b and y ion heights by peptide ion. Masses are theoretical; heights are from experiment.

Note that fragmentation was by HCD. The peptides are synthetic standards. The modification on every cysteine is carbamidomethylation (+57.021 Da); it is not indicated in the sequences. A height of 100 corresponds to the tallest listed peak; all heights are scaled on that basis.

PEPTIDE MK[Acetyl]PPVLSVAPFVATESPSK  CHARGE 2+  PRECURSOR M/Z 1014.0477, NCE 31
[
147.113 = 1 (y1)
302.153 = 9 (b2)
331.198 = 7 (y3)
399.206 = 2 (b3)
418.230 = 6 (y4)
547.272 = 1 (y5)
648.320 = 3 (y6)
708.411 = 1 (b6)
719.357 = 3 (y7)
814.948 = 2 (y16 2+)
818.425 = 1 (y8)
863.475 = 100 (y17 2+)
1062.547 = 16 (y10)
1133.584 = 12 (y11)
1232.652 = 4 (y12)
1319.684 = 9 (y13)
1432.768 = 7 (y14)
1531.837 = 2 (y15)
1628.889 = 3 (y16)
1725.942 = 6 (y17)
]

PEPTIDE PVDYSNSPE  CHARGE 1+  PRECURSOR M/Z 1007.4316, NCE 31
[
197.128 = 17 (b2)
245.113 = 91 (y2)
312.155 = 100 (b3)
332.145 = 21 (y3)
475.219 = 42 (b4)
562.251 = 25 (b5)
676.294 = 10 (b6)
696.284 = 5 (y6)
763.326 = 32 (b7)
]

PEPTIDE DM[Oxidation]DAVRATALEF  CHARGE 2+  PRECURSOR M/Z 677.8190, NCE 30
[
166.086 = 98 (y1)
263.070 = 27 (b2)
295.129 = 25 (y2)
378.097 = 16 (b3)
388.174 = 5 (b7 2+)
408.213 = 7 (y3)
438.698 = 18 (b8 2+)
449.134 = 14 (b4)
474.216 = 27 (b9 2+)
530.758 = 12 (b10 2+)
548.202 = 2 (b5)
704.303 = 7 (b6)
775.340 = 9 (b7)
807.436 = 18 (y7)
876.388 = 18 (b8)
906.504 = 12 (y8)
947.425 = 100 (b9)
977.541 = 7 (y9)
1060.509 = 100 (b10)
1092.568 = 29 (y10)
1189.552 = 43 (b11)
]

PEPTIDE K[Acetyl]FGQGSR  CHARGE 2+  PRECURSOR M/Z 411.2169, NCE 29
[
175.119 = 4 (y1)
262.151 = 2 (y2)
318.181 = 6 (b2)
319.172 = 9 (y3)
375.203 = 3 (b3)
447.231 = 5 (y4)
504.252 = 100 (y5)
651.321 = 52 (y6)
]

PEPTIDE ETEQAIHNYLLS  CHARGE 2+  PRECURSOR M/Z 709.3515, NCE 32
[
106.050 = 7 (y1)
110.071 = 5 (immonium H)
219.134 = 58 (y2)
231.098 = 16 (b2)
360.140 = 2 (b3)
462.215 = 10 (b8 2+)
488.199 = 3 (b4)
543.746 = 18 (b9 2+)
559.236 = 12 (b5)
672.320 = 8 (b6)
746.383 = 7 (y6)
809.379 = 18 (b7)
923.422 = 49 (b8)
930.504 = 3 (y8)
1086.485 = 100 (b9)
1199.569 = 52 (b10)
]

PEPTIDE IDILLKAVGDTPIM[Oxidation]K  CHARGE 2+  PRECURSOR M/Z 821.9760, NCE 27
[
147.113 = 18 (y1)
229.118 = 27 (b2)
294.148 = 45 (y2)
342.202 = 73 (b3)
455.286 = 91 (b4)
504.285 = 55 (y4)
568.370 = 45 (b5)
594.836 = 18 (y11 2+)
605.333 = 100 (y5)
651.378 = 27 (y12 2+)
696.465 = 18 (b6)
707.921 = 73 (y13 2+)
767.503 = 45 (b7)
777.381 = 73 (y7)
866.571 = 64 (b8)
876.450 = 45 (y8)
947.487 = 100 (y9)
1038.619 = 55 (b10)
1075.582 = 73 (y10)
1139.667 = 36 (b11)
1188.666 = 27 (y11)
]

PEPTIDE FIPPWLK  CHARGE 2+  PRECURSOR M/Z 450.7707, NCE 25
[
261.160 = 14 (b2)
320.694 = 58 (y5 2+)
446.276 = 1 (y3)
543.329 = 6 (y4)
640.382 = 100 (y5)
]

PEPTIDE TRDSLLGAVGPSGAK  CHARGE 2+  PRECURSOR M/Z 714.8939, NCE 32
[
147.113 = 43 (y1)
218.150 = 19 (y2)
258.156 = 8 (b2)
275.171 = 32 (y3)
362.203 = 6 (y4)
373.183 = 13 (b3)
407.725 = 8 (b8 2+)
457.259 = 4 (b9 2+)
459.256 = 45 (y5)
460.215 = 5 (b4)
485.769 = 5 (b10 2+)
516.278 = 100 (y6)
573.299 = 12 (b5)
586.320 = 2 (y13 2+)
606.323 = 2 (b13 2+)
615.346 = 27 (y7)
641.841 = 1 (b14 2+)
664.370 = 5 (y14 2+)
686.383 = 37 (y8)
743.405 = 53 (y9)
814.442 = 60 (b8)
856.489 = 17 (y10)
913.510 = 85 (b9)
969.573 = 4 (y11)
970.532 = 73 (b10)
1056.605 = 9 (y12)
1067.584 = 2 (b11)
1154.616 = 15 (b12)
1171.632 = 15 (y13)
1211.638 = 19 (b13)
1282.675 = 24 (b14)
]